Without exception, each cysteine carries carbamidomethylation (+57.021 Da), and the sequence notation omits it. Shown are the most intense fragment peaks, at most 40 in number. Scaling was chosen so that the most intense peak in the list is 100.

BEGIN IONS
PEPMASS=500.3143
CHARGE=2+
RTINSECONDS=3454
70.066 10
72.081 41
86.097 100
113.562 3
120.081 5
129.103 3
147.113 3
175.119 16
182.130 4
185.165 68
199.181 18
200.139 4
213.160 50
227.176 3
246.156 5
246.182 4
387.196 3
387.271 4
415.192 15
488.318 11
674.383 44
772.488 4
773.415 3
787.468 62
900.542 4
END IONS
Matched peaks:
- 175.119: y1 +R
- 387.271: y3 +VL
- 488.318: y4 +T
- 674.383: y6 +GE
- 787.468: y7 +L
- 213.160: b2 +VL
- 185.165: a2
- 199.181: int LL-CO
- 227.176: int LL
- 72.081: imm V
- 86.097: imm L/I
Best hit: VLLGETVLR
Match confidence: confident, 99%
Other contenders: none close
PTMs: none | Elemental formula: C45H82N12O13 | Calculated monoisotopic mass: 998.6124 Da | Intensity explained: 86% | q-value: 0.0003 | Measured neutral mass: 998.614 Da

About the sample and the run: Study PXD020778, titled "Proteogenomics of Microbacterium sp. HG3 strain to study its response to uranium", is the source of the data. Organism: Microbacterium sp. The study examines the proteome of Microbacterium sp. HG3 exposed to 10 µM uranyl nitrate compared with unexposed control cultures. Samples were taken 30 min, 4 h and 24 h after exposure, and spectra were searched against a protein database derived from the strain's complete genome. The sample: strain: HG3. Proteins were digested with trypsin. Spectra were acquired on Q Exactive HF.